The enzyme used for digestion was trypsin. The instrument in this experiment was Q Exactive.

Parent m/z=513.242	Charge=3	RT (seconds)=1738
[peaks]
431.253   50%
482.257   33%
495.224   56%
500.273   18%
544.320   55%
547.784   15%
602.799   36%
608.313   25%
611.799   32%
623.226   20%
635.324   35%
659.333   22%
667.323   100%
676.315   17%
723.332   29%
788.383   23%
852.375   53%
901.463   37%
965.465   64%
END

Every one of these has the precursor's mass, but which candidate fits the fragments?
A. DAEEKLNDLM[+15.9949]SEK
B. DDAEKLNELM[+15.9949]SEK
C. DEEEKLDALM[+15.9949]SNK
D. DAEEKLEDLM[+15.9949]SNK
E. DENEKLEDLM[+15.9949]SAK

Result: D, DAEEKLEDLM[+15.9949]SNK.

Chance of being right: 0.99
Assignments:
495.224: y4
500.273: int(EEKL)
602.799: y10-H2O^2+
608.313: y5
611.799: y10^2+
659.333: y6-CH4SO
667.323: y11-H2O^2+
676.315: y11^2+
723.332: y6
852.375: y7
901.463: y8-CH4SO
965.465: y8